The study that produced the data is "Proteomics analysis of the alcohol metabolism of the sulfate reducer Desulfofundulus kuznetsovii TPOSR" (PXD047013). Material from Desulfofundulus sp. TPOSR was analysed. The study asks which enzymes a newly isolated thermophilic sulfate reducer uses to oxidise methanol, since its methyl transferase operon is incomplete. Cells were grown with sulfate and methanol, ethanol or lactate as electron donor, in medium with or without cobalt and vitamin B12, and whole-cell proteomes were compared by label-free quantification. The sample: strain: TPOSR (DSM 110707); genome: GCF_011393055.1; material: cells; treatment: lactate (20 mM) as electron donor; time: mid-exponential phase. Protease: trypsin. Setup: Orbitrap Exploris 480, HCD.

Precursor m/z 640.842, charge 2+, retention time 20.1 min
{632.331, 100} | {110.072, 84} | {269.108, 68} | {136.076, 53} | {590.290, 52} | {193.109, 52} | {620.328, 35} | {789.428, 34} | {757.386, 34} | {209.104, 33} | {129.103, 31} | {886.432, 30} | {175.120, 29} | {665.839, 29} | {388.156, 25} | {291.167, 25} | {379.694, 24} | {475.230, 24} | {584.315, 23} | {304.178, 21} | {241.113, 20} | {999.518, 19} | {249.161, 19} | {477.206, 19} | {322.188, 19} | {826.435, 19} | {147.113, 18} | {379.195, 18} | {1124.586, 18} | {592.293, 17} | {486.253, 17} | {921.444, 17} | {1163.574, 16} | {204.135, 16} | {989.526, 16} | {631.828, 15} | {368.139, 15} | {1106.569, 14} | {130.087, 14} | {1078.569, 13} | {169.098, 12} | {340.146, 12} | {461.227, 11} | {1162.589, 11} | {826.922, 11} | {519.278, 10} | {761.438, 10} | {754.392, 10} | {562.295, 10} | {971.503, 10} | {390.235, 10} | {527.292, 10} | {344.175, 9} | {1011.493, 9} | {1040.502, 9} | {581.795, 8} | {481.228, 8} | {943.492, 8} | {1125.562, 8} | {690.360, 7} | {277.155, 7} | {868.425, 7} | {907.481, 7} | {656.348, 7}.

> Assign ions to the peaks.
175.120 y1
754.392 y6
1011.493 y8
1124.586 y9
527.292 b4
690.360 b5
789.428 b6
1106.569 b9
475.230 y4-NH3
761.438 a6
1078.569 a9
632.331 parent-NH3^2
136.076 imm. Y

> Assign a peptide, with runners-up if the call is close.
{"RIQEYVPGYR": 0.99}

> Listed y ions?
y1, y6, y8 and y9.

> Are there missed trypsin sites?
1 found, after R1.

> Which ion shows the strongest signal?
mz=632.331; ion=parent-NH3^2; description=the whole peptide after loss of ammonia

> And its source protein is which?
Acetaldehyde dehydrogenase (GFC01_10180, A0A6N7IST6, Desulfofundulus thermobenzoicus), residues 226 to 235 (not unique: other genes encoding it, 1).